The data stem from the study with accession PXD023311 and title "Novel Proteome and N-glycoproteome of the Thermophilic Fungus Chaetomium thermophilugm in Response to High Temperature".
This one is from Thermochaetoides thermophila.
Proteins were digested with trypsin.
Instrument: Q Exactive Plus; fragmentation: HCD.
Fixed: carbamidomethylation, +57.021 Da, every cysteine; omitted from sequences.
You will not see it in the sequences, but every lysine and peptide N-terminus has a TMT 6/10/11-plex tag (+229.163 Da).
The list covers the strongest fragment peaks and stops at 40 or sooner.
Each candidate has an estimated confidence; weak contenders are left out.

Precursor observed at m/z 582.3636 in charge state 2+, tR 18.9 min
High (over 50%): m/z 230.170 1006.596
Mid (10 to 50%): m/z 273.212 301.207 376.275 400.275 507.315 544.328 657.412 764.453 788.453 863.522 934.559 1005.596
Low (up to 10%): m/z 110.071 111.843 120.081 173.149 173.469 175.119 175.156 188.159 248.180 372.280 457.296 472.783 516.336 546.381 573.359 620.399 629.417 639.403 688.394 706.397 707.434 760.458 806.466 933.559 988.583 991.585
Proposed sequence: AVGSLMK
Conf.: very strong, 99%
Modified residues: only the fixed ones | Precursor error: -2.0 ppm | Intensity explained: 64% | Protein match: Methyltransferase domain-containing protein (CTHT_0044530, G0S947) | Protein positions: 401-407 | Neutral mass: 1162.713 Da | Order not fixed by the main ion series: none
What each peak is: y1 (376.275); y2 (507.315); y3 (620.399); y4 (707.434); y5 (764.453); y6 (863.522); b1 (301.207); b2 (400.275); b3 (457.296); b4 (544.328); b5 (657.412); b6 (788.453); b5-H2O (639.403); a1 (273.212); a2 (372.280); a4 (516.336); a5 (629.417); a6 (760.458); precursor-H2O++ (573.359); whole tag (230.170)